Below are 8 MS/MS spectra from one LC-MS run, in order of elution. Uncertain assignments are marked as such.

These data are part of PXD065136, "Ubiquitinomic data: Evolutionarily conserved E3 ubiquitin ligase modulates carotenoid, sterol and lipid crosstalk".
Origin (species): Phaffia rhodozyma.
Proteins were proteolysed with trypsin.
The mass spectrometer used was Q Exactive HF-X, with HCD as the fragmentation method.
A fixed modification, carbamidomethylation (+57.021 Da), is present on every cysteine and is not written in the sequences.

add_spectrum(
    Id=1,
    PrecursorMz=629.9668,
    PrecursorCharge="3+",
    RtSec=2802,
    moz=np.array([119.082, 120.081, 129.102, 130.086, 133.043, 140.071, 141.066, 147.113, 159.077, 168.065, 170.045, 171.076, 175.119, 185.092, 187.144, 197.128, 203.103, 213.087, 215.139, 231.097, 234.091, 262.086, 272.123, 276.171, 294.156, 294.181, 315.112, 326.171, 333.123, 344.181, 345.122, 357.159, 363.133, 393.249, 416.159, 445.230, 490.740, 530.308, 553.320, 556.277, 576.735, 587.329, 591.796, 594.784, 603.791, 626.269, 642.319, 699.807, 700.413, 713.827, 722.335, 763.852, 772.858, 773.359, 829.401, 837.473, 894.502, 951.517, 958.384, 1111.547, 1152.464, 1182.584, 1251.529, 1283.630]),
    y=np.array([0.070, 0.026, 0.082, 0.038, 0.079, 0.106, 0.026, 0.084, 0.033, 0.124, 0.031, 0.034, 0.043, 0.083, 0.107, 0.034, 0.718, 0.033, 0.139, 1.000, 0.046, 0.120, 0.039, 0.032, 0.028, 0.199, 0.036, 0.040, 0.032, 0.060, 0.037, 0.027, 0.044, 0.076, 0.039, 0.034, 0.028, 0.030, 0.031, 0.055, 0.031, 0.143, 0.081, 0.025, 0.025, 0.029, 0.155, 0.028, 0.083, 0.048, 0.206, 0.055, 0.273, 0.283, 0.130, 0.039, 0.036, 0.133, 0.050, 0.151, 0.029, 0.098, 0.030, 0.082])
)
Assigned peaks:
147.113: y1+ +K
294.181: y2+ +F
393.249: y3+ +V
197.128: y3++
530.308: y4+ +H
587.329: y5+ +G
700.413: y6+ +I
837.473: y7+ +H
894.502: y8+ +G
951.517: y9+ +G
1111.547: y10+ +C
556.277: y10++
1182.584: y11+ +A
591.796: y11++
1283.630: y12+ +T
642.319: y12++
722.335: y13++ +C
772.858: y14++ +T
829.401: y15++ +I
231.097: b2+ +TE
344.181: b3+ +I
445.230: b4+ +T
129.102: y1-H2O+
130.086: y1-NH3+
276.171: y2-H2O+
713.827: y13-NH3++
763.852: y14-H2O++
213.087: b2-H2O+
326.171: b3-H2O+
203.103: a2+
187.144: internal-IT-CO
215.139: internal-IT
234.091: internal-TC-CO
262.086: internal-TC
294.156: internal-GHV
315.112: internal-CTA-H2O
333.123: internal-CTA
345.122: internal-TCT-H2O
363.133: internal-TCT
120.081: imm(F)
133.043: imm(C(cam))
773.359: y14++ 13C
Ranked matches:
* TEITCTACGGHIGHVFK, probability 99%
Calculated monoisotopic mass: 1886.8767 Da
Intensity explained: 84%
From protein: Peptide-methionine (R)-S-oxide reductase (A0A0F7SS14)
Measured neutral mass: 1886.879 Da
Order not fixed by the main ion series: T1-E2

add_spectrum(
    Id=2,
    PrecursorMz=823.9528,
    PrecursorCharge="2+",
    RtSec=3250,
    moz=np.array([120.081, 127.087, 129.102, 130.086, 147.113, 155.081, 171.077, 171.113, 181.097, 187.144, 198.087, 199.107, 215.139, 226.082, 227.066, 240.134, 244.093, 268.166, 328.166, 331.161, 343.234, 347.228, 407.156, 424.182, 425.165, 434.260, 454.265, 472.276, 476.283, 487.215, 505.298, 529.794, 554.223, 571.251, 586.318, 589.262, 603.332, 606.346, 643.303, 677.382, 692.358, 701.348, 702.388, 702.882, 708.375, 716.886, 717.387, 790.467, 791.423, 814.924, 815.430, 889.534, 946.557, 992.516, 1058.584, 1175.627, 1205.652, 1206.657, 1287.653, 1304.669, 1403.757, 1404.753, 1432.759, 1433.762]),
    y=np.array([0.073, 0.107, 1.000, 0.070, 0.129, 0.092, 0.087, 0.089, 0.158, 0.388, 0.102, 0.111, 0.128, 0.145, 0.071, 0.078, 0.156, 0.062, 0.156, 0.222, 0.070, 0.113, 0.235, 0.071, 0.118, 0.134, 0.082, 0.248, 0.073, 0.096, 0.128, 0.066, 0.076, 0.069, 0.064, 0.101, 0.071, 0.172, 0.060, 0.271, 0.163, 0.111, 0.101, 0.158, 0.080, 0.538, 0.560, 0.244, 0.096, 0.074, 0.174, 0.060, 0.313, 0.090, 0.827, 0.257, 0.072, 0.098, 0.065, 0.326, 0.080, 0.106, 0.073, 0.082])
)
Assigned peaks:
147.113: y1+ +K
347.228: y3+ +SL
434.260: y4+ +S
505.298: y5+ +A
606.346: y6+ +T
677.382: y7+ +A
790.467: y8+ +I
889.534: y9+ +V
946.557: y10+ +G
1175.627: y12+ +ND
1304.669: y13+ +E
1432.759: y14+ +K
716.886: y14++
215.139: b2+ +TL
343.234: b3+ +K
472.276: b4+ +E
586.318: b5+ +N
701.348: b6+ +D
129.102: y1-H2O+
130.086: y1-NH3+
1287.653: y13-NH3+
708.375: y14-NH3++
454.265: b4-H2O+
187.144: a2+
226.082: internal-EN-H2O
244.093: internal-EN
331.161: internal-ATAS
487.215: internal-KEND
717.387: y14++ 13C
1433.762: y14+ 13C
Ranked matches:
* TLKENDGVIATASSLK, probability 99%
Calculated monoisotopic mass: 1645.8887 Da
Intensity explained: 60%
From protein: 3'(2'),5'-bisphosphate nucleotidase (A0A0F7SYF3)
Measured neutral mass: 1645.891 Da
Order not fixed by the main ion series: T1-L2, S14-L15

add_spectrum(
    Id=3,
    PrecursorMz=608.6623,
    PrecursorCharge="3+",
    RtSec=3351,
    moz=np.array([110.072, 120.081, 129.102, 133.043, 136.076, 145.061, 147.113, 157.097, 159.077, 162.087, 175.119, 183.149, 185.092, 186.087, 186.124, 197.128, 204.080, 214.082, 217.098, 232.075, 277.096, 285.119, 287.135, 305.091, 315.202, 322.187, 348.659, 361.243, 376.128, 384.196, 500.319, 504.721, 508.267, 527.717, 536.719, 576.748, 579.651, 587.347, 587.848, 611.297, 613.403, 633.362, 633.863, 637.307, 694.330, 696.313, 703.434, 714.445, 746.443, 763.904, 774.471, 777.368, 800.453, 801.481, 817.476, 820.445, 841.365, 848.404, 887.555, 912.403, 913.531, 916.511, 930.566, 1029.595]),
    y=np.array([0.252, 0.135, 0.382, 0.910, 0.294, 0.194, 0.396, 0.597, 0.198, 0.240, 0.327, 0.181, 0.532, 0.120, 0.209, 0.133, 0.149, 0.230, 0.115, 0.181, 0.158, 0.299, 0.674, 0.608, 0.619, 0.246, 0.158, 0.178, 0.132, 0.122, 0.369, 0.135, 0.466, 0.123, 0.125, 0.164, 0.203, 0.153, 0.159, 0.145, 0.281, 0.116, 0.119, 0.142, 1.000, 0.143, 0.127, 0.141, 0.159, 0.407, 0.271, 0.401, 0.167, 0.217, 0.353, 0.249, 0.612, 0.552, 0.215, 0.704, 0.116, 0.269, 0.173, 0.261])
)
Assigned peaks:
147.113: y1+ +K
315.202: y3+ +PA
500.319: y5+ +GK
613.403: y6+ +L
714.445: y7+ +T
801.481: y8+ +S
916.511: y9+ +D
1029.595: y10+ +L
633.362: y12++ +HV
763.904: y14++ +TC
820.445: y15++ +I
579.651: y16+++ +P
185.092: b2+ +SP
696.313: b6+
348.659: b6++
129.102: y1-H2O+
777.368: b7-H2O+
157.097: a2+
110.072: imm(H)
133.043: imm(C(cam))
633.863: y12++ 13C
Ranked matches:
* SPITCHVLDSTLGKPAK, probability 99%
Calculated monoisotopic mass: 1822.9611 Da
Intensity explained: 39%
From protein: Transthyretin and related proteins (A0A0F7SLM2)
Measured neutral mass: 1822.965 Da
Order not fixed by the main ion series: T4-C5, G13-K14, P15-A16

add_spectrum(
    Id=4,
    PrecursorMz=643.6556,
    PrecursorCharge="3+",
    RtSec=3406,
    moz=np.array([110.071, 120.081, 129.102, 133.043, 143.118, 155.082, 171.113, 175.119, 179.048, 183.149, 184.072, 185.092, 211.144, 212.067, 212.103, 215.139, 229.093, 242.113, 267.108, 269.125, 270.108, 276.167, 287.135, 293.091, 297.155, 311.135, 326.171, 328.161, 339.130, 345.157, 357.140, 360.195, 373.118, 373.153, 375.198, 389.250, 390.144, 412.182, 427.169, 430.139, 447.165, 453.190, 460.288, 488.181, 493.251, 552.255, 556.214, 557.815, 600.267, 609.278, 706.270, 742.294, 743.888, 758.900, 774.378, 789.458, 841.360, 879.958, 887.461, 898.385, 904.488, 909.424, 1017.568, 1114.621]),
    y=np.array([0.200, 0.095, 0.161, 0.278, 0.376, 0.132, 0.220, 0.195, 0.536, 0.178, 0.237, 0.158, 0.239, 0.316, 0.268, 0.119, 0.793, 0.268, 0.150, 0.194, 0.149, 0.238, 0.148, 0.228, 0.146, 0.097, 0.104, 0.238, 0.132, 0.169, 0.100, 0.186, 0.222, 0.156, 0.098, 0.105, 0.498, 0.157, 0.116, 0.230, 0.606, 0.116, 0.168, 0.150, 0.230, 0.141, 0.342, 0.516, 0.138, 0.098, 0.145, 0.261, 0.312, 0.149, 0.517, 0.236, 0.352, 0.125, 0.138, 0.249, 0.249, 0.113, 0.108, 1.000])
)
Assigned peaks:
175.119: y1+ +R
276.167: y2+ +T
389.250: y3+ +I
460.288: y4+ +A
789.458: y6+ +SK[GG]
904.488: y7+ +D
1017.568: y8+ +L
1114.621: y9+ +P
557.815: y9++
743.888: y13++
229.093: b2+ +NN
328.161: b3+ +V
887.461: y7-NH3+
212.067: b2-NH3+
311.135: b3-NH3+
242.113: internal-PSG
326.171: internal-PLD
357.140: internal-DPSG
373.153: internal-PSGM
Ranked matches:
* NNVDPSGMPLDSK[GG]AITR, probability 99%
Calculated monoisotopic mass: 1927.9422 Da
Intensity explained: 35%
From protein: Uncharacterized protein (A0A0F7SN60)
Measured neutral mass: 1927.945 Da
Order not fixed by the main ion series: P5-M8, S12-K13

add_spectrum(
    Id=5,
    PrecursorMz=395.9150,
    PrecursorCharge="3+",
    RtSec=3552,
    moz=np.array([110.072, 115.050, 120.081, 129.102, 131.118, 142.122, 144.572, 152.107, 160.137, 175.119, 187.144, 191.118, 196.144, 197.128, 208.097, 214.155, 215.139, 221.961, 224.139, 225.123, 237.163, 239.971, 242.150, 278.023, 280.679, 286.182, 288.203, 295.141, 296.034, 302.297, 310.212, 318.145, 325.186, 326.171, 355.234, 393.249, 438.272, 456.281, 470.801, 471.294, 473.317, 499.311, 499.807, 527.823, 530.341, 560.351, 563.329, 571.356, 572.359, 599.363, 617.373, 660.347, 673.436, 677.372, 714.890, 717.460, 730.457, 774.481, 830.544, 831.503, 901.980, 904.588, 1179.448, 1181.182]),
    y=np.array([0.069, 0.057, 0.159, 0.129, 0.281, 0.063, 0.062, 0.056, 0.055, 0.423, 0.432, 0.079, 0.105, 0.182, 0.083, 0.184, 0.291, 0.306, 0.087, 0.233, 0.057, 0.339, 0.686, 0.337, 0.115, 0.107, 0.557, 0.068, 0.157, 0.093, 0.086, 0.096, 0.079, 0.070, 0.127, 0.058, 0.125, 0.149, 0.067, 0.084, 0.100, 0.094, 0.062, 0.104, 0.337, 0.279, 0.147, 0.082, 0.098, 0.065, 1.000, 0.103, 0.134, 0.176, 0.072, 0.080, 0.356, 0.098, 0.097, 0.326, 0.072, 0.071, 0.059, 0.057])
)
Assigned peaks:
175.119: y1+ +R
288.203: y2+ +I
530.341: y3+ +K[GG]
617.373: y4+ +S
730.457: y5+ +L
831.503: y6+ +T
242.150: b2+ +IQ
355.234: b3+ +L
456.281: b4+ +T
599.363: y4-H2O+
527.823: y8-H2O++
224.139: b2-H2O+
225.123: b2-NH3+
438.272: b4-H2O+
214.155: a2+
187.144: internal-LT-CO
197.128: internal-LT-H2O
215.139: internal-LT
Ranked matches:
* IQLTLSK[GG]IR, probability 99%
Calculated monoisotopic mass: 1184.7241 Da
Intensity explained: 52%
From protein: 40s ribosomal protein s9 (A0A0F7SN08)
Measured neutral mass: 1184.723 Da
Order not fixed by the main ion series: I1-Q2

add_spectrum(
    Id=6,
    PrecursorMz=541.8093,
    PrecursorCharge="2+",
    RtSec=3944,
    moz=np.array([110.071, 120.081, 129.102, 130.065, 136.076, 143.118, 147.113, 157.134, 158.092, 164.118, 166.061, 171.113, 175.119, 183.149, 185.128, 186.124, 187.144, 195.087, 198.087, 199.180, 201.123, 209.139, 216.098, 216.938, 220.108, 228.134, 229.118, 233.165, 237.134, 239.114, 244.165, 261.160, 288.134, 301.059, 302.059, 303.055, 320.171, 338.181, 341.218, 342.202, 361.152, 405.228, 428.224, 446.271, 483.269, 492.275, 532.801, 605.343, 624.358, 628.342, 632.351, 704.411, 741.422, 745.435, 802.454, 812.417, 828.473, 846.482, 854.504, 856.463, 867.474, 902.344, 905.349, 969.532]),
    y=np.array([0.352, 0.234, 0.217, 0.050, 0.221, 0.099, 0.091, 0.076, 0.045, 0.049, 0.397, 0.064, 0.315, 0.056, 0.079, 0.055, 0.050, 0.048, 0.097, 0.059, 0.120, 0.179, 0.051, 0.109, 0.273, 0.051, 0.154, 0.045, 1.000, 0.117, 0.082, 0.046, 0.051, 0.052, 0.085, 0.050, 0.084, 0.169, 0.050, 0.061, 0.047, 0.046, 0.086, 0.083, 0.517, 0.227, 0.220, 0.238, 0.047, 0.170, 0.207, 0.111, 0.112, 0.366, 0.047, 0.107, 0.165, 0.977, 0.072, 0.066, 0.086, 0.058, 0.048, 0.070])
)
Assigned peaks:
175.119: y1+ +R
446.271: y4+ +SAL
632.351: y5+ +W
745.435: y6+ +L
846.482: y7+ +T
492.275: y8++ +H
237.134: b2+ +VH
338.181: b3+ +T
158.092: y1-NH3+
828.473: y7-H2O+
483.269: y8-H2O++
320.171: b3-H2O+
209.139: a2+
532.801: precursor-H2O++
157.134: internal-AL-CO
185.128: internal-AL
239.114: internal-HT
110.071: imm(H)
Ranked matches:
* VHTLWSALR, probability 99%
Calculated monoisotopic mass: 1081.6033 Da
Intensity explained: 54%
From protein: MICOS complex subunit MIC60 (A0A0F7SIR0)
Measured neutral mass: 1081.604 Da
Order not fixed by the main ion series: S6-L8

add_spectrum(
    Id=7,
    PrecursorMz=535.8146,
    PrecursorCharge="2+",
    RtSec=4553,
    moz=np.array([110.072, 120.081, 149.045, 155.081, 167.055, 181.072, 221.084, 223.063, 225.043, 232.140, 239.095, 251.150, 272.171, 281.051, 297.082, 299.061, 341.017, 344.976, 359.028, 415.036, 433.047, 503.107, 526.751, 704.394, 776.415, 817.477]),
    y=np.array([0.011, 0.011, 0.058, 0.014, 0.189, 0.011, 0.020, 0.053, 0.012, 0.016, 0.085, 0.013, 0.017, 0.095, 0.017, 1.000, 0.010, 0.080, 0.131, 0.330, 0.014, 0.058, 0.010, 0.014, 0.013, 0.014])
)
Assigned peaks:
704.394: y6+
817.477: y7+ +L
155.081: b2+ +GP
Ranked matches:
* GPVLESIISR, probability 90%
Calculated monoisotopic mass: 1069.6132 Da
Intensity explained: 2%
From protein: RNA helicase (A0A0F7SVN7)
Measured neutral mass: 1069.615 Da
Order not fixed by the main ion series: G1-P2, E5-R10

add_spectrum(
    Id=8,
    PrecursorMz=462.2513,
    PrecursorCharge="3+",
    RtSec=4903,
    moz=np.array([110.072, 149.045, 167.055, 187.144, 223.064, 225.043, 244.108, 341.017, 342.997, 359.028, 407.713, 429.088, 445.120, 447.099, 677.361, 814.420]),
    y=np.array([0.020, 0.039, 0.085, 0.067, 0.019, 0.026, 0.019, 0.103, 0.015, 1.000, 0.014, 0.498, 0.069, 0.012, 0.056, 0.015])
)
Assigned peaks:
677.361: y5+
814.420: y6+ +H
407.713: y6++
187.144: a2+
110.072: imm(H)
Ranked matches:
* TLGWLHPEIYR, probability 60%
* another sequence or form, probability 40%
Measured neutral mass: 1383.732 Da